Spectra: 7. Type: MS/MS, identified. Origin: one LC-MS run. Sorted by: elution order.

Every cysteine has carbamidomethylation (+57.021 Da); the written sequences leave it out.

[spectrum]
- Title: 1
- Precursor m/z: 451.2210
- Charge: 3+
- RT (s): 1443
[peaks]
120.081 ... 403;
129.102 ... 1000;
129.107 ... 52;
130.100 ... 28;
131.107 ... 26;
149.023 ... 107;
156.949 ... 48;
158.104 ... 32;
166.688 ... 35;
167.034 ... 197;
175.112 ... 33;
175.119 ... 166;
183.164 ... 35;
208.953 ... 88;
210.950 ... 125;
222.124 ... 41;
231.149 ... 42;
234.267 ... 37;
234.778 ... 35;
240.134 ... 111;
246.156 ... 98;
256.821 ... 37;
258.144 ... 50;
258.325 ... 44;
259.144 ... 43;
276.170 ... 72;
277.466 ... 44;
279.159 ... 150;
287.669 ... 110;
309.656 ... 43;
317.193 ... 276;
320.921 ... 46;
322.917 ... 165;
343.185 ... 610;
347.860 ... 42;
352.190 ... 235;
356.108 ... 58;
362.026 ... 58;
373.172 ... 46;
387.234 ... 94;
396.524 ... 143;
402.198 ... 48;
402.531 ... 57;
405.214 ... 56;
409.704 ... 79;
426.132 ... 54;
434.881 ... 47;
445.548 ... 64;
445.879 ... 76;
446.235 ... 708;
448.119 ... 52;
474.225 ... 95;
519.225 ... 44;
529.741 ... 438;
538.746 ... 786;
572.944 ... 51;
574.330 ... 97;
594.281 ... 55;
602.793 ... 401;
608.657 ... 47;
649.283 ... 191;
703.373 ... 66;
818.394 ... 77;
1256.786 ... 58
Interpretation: FKEEDEKEAAR
Chance of being right: 99%
Runners-up: none close
Calculated mass: 1350.6416 Da | Mass error: -0.3 ppm | Share of listed intensity explained: 65%
Fragment assignments: F immonium = 120.081, y1 = 175.119, internal KE-H2O = 240.134, y2 = 246.156, internal KE = 258.144, b2-NH3 = 259.144, b2 = 276.170, y5-NH3^2 = 279.159, y5^2 = 287.669, y3 = 317.193, y6-H2O^2 = 343.185, y6^2 = 352.190, internal DEK = 373.172, y10^3 = 402.198, y10^3 iso1 = 402.531, b3 = 405.214, y7^2 = 409.704, p-NH3^3 = 445.548, p-NH3^3 iso1 = 445.879, y4 = 446.235, y8^2 = 474.225, y9-H2O^2 = 529.741, y9^2 = 538.746, y5 = 574.330, y10-NH3^2 = 594.281, y10^2 = 602.793, b5 = 649.283, y6 = 703.373, y7 = 818.394

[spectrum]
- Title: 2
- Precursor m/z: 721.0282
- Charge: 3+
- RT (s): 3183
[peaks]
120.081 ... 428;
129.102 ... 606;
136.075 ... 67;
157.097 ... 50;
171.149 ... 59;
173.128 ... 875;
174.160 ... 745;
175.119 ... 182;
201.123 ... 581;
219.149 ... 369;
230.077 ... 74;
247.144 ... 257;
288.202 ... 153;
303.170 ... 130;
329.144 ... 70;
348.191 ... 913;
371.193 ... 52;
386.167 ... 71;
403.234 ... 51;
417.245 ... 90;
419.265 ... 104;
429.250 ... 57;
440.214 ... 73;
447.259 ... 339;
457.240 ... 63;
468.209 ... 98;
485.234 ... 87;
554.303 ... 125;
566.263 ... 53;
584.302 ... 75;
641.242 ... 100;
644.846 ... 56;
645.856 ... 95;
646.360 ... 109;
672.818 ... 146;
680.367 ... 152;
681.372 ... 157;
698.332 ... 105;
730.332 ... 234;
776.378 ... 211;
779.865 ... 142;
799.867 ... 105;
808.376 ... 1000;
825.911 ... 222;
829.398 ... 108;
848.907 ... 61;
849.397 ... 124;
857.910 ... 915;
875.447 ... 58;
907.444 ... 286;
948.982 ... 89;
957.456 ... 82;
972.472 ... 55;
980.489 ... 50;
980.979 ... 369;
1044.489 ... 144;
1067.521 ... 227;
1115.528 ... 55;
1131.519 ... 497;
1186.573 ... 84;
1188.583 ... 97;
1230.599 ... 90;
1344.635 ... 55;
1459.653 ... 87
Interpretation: SIFVVGVDNVSSQQM[+15.9949]HEIR
Chance of being right: 99%
Runners-up: none close
Calculated mass: 2160.0634 Da | Mass error: -0.3 ppm | Share of listed intensity explained: 82%
Fragment assignments: F immonium = 120.081, internal VG-CO = 129.102, internal VG = 157.097, a2 = 173.128, y1 = 175.119, b2 = 201.123, internal FV-CO = 219.149, internal DN = 230.077, internal FV = 247.144, y2 = 288.202, internal VDN = 329.144, b3 = 348.191, internal VGVD = 371.193, internal GVDN = 386.167, internal FVVG = 403.234, y3 = 417.245, a4 = 419.265, b4-H2O = 429.250, b4 = 447.259, y4 = 554.303, y9^2 = 566.263, y11^2 = 672.818, y12-CH4SO^2 = 698.332, y12^2 = 730.332, y14-CH4SO^2 = 776.378, y13^2 = 779.865, y14-NH3^2 = 799.867, y14^2 = 808.376, y15-CH4SO^2 = 825.911, y6 = 829.398, y15-H2O^2 = 848.907, y15-NH3^2 = 849.397, y15^2 = 857.910, y16-CH4SO^2 = 875.447, y16^2 = 907.444, y17-CH4SO^2 = 948.982, y7 = 957.456, y17-NH3^2 = 972.472, y8-CH4SO = 980.489, y17^2 = 980.979, y8 = 1044.489, y9-CH4SO = 1067.521, y9 = 1131.519, y11 = 1344.635, y12 = 1459.653

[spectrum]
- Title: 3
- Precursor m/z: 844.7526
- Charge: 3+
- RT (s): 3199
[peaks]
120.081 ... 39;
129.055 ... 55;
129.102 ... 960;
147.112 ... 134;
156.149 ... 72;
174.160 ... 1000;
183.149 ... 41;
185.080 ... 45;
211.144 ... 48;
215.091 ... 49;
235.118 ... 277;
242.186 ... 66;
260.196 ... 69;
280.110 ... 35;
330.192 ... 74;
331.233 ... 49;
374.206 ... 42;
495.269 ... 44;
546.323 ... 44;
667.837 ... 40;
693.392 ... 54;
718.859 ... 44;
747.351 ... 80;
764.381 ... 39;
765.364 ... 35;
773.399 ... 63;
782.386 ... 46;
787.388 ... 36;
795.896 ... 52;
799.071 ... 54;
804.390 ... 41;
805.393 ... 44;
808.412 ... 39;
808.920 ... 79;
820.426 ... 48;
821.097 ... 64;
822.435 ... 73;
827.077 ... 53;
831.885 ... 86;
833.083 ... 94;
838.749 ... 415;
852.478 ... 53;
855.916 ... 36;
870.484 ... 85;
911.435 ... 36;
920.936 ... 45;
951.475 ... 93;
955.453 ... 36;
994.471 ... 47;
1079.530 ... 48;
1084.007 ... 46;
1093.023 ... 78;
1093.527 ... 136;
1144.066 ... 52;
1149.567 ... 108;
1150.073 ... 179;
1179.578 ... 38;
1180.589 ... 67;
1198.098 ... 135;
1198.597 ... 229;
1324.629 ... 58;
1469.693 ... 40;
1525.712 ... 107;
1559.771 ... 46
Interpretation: HPLYLVFHGGSGSTQEEFNTAIK
Chance of being right: 99%
Runners-up: none close
Calculated mass: 2531.2445 Da | Mass error: -3.4 ppm | Share of listed intensity explained: 62%
Fragment assignments: F immonium = 120.081, y1-H2O = 129.102, y1 = 147.112, b2 = 235.118, y2-H2O = 242.186, y2 = 260.196, b3-H2O = 330.192, y3 = 331.233, internal PLY = 374.206, b8-H2O^2 = 495.269, y5 = 546.323, b13-H2O^2 = 667.837, y6 = 693.392, b15-H2O^2 = 782.386, y22^3 = 799.071, y7 = 822.435, y16^2 = 831.885, p-H2O^3 = 838.749, b7-H2O = 852.478, b16^2 = 855.916, b7 = 870.484, b17-H2O^2 = 911.435, y8 = 951.475, y9 = 1079.530, y20^2 = 1093.023, y20^2 iso1 = 1093.527, y21^2 = 1149.567, y21^2 iso1 = 1150.073, y10 = 1180.589, y22^2 = 1198.098, y22^2 iso1 = 1198.597, y12 = 1324.629, y15 = 1525.712

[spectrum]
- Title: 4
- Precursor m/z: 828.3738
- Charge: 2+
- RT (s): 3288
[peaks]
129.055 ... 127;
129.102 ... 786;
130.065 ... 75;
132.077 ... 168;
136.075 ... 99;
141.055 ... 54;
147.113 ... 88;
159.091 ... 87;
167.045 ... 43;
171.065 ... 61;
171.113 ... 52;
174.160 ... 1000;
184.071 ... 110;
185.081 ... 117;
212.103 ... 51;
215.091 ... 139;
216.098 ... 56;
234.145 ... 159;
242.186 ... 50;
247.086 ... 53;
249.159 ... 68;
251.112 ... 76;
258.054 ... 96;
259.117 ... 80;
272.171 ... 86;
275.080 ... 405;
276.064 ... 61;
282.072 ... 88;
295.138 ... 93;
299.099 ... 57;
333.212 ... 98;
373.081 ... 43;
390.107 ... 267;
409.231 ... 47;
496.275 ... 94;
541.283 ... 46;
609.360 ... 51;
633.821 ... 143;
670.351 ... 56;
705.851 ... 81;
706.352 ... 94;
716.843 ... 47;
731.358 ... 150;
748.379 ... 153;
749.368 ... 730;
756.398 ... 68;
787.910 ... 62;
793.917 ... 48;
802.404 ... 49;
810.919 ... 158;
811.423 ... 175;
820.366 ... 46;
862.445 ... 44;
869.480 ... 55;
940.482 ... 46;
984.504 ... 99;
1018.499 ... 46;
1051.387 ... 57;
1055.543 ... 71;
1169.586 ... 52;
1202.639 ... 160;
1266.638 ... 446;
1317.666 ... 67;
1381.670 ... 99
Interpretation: NCDPNADLM[+15.9949]LYVSK
Chance of being right: 99%
Runners-up: none close
Calculated mass: 1654.7331 Da | Mass error: -0.0 ppm | Share of listed intensity explained: 42%
Fragment assignments: y1-H2O = 129.102, Y immonium = 136.075, y1 = 147.113, y2 = 234.145, a2 = 247.086, b2-NH3 = 258.054, b2 = 275.080, y3 = 333.212, b3-NH3 = 373.081, b3 = 390.107, y4 = 496.275, y5 = 609.360, y11^2 = 633.821, y6 = 756.398, y7 = 869.480, y8 = 984.504, y9 = 1055.543, y10 = 1169.586, y11-CH4SO = 1202.639, y11 = 1266.638, y12-CH4SO = 1317.666, y12 = 1381.670

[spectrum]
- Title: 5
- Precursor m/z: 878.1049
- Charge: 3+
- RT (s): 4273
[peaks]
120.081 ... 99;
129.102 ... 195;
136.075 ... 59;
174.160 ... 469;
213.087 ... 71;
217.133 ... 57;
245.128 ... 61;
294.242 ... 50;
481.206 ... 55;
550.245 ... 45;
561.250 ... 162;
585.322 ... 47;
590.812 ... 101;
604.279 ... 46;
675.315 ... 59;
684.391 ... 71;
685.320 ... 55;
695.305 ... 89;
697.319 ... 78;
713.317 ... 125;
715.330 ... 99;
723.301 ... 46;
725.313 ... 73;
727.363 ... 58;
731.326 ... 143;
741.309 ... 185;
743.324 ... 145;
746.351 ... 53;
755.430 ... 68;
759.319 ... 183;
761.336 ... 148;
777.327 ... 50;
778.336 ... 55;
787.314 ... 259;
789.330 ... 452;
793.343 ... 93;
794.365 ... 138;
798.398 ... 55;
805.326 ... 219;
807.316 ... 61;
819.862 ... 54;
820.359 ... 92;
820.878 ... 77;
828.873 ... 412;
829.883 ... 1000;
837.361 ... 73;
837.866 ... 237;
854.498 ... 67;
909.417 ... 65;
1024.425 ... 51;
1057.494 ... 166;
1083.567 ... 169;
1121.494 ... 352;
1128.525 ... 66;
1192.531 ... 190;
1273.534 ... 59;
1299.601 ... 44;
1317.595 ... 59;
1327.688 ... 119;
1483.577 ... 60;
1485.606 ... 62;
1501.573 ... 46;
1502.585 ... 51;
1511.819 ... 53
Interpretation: KDIEVVAVNDPFIAPDYAAYM[+15.9949]FK
Chance of being right: 99%
Runners-up: none close
Calculated mass: 2631.2931 Da | Mass error: -0.1 ppm | Share of listed intensity explained: 26%
Fragment assignments: F immonium = 120.081, y1-H2O = 129.102, Y immonium = 136.075, y9^2 = 561.250, b5 = 585.322, b11^2 = 590.812, y4 = 604.279, y5 = 675.315, b6 = 684.391, y6 = 746.351, b7 = 755.430, b8 = 854.498, y7 = 909.417, y9-CH4SO = 1057.494, b10 = 1083.567, y9 = 1121.494, y10 = 1192.531, b12 = 1327.688, b14 = 1511.819

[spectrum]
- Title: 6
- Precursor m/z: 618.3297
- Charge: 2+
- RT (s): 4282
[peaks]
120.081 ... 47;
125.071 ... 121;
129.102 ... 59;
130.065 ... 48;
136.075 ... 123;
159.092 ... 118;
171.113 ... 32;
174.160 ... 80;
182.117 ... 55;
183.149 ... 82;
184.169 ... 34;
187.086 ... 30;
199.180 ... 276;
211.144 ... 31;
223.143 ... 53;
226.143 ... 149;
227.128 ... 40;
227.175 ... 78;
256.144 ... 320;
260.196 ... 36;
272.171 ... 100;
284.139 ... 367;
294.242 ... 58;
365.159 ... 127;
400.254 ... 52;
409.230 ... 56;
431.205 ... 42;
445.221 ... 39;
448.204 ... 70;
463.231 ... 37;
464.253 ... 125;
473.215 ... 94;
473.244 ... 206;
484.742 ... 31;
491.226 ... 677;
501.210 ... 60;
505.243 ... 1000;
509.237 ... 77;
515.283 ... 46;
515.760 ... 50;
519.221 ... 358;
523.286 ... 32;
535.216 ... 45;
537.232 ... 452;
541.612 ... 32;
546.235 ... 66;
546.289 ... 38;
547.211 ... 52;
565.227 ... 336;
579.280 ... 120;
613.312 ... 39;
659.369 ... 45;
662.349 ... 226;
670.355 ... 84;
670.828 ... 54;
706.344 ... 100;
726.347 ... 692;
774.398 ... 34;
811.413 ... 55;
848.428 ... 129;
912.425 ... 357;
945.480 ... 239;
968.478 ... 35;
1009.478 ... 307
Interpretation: LLPWFDGM[+15.9949]LK
Chance of being right: 99%
Runners-up: none close
Calculated mass: 1234.6420 Da | Mass error: +2.3 ppm | Share of listed intensity explained: 48%
Fragment assignments: F immonium = 120.081, y1-H2O = 129.102, W immonium = 159.092, a2 = 199.180, b2 = 227.175, y2 = 260.196, y4-CH4SO = 400.254, internal PWF = 431.205, y7-NH3^2 = 448.204, y4 = 464.253, y8-CH4SO^2 = 473.244, y8^2 = 505.243, y5-CH4SO = 515.283, internal PWFD = 546.235, y5 = 579.280, y6-CH4SO = 662.349, y6 = 726.347, b7-H2O = 811.413, y7-CH4SO = 848.428, y7 = 912.425, y8-CH4SO = 945.480, y8 = 1009.478

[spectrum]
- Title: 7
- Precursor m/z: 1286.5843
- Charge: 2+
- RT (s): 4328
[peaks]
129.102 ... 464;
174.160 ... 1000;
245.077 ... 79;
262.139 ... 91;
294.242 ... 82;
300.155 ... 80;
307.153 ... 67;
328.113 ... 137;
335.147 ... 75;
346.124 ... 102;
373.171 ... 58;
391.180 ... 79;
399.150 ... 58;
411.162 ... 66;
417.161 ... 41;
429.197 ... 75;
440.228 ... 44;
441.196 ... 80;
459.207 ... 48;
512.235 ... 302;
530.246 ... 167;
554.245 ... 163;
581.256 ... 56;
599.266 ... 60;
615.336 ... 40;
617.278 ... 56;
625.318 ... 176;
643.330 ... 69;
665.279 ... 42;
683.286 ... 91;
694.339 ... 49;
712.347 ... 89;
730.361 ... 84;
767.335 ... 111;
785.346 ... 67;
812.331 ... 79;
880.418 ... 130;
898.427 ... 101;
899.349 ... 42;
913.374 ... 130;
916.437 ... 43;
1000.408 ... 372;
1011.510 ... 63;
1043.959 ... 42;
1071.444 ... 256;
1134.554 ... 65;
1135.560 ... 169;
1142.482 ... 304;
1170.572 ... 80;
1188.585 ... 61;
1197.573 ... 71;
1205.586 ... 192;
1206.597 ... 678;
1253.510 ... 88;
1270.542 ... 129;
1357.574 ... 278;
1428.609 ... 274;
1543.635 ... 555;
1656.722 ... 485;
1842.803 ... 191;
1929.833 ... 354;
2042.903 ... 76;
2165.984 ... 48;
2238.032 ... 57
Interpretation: AIDETISWLDASQAASTEEYEDK
Chance of being right: 99%
Runners-up: none close
Calculated mass: 2571.1500 Da | Mass error: +1.6 ppm | Share of listed intensity explained: 64%
Fragment assignments: y1-H2O = 129.102, internal DE = 245.077, y2 = 262.139, b3 = 300.155, internal DET-H2O = 328.113, internal DET = 346.124, y3-H2O = 373.171, y3 = 391.180, b4 = 429.197, internal IDET = 459.207, b5-H2O = 512.235, b5 = 530.246, y4 = 554.245, a6 = 615.336, b6-H2O = 625.318, b6 = 643.330, y5-H2O = 665.279, y5 = 683.286, b7-H2O = 712.347, b7 = 730.361, y6 = 812.331, b8-H2O = 898.427, y7 = 913.374, b8 = 916.437, y8 = 1000.408, b9-H2O = 1011.510, y9 = 1071.444, y10 = 1142.482, b11-H2O = 1197.573, y11-NH3 = 1253.510, y11 = 1270.542, y12 = 1357.574, y13 = 1428.609, y14 = 1543.635, y15 = 1656.722, y16 = 1842.803, y17 = 1929.833, y18 = 2042.903

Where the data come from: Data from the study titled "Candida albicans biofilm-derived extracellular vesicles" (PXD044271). Species: Candida albicans. Proteomic identification of proteins carried by extracellular vesicles isolated from 48-h biofilms of Candida albicans, used to study the vesicles' roles in caspofungin tolerance, biofilm detachment and proteolytic activity. The deposited run covers vesicles from strain SC5314. Recorded for this sample: strain: SC5314; material: biofilm-derived extracellular vesicles; medium: RPMI 1640 with HEPES; time: 48 h biofilm growth. Enzyme used for proteolysis: trypsin. The instrument was Q Exactive HF.